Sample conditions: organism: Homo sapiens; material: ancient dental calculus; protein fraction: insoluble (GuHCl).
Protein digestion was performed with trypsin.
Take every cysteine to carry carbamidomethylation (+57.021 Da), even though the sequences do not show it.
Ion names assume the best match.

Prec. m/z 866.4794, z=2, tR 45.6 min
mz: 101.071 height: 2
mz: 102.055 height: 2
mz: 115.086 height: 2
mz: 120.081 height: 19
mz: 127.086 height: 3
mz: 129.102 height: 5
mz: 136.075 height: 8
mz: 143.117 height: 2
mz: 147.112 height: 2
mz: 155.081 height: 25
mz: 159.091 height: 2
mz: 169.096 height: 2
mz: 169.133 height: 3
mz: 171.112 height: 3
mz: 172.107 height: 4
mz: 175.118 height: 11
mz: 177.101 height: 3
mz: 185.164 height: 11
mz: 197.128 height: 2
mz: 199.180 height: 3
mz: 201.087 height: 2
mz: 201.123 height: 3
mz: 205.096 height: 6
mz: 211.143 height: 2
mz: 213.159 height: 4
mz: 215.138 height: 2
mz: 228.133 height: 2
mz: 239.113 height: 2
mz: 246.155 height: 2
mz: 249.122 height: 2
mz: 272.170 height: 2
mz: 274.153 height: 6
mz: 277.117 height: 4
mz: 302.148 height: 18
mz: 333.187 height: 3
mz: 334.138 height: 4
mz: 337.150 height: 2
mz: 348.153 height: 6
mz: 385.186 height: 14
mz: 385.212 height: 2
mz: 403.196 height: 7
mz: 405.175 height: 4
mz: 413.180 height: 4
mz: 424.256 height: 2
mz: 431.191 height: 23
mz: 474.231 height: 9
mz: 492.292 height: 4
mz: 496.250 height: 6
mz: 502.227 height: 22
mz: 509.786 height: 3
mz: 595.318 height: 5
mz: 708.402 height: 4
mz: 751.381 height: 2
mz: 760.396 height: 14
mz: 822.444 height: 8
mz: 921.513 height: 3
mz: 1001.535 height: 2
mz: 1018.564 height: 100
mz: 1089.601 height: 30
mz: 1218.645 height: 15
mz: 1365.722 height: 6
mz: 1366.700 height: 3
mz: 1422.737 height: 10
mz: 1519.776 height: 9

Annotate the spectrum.
102.06	imm. E
120.08	imm. F
127.09	internal-PG-CO
136.08	imm. Y
155.08	internal-PG
169.10	internal-AP
169.13	internal-VP-CO
175.12	y1
177.10	internal-GF-CO
185.16	a2
197.13	internal-VP
201.09	internal-EA
205.10	internal-GF
213.16	b2
228.13	internal-NL
246.16	y2
249.12	internal-FE-CO
277.12	internal-FE
302.15	internal-PGF
333.19	y3
334.14	internal-GFE
348.15	internal-FEA
405.18	internal-GFEA
424.26	internal-PVNL
431.19	internal-PGFE
496.25	y4
502.23	internal-PGFEA
509.79	y9(2+)
595.32	y5
708.40	y6
760.40	y14(2+)
822.44	y7
921.51	y8
1001.54	y9-NH3
1018.56	y9
1089.60	y10
1218.65	y11
1365.72	y12
1422.74	y13
1519.78	y14

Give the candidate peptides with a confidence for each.
* LVPGFEAPVNLVYSAR (99%)

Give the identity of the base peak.
The peak at m/z 1018.564 comes from y9, that is, the last 9 residues (PVNLVYSAR), charge 1+.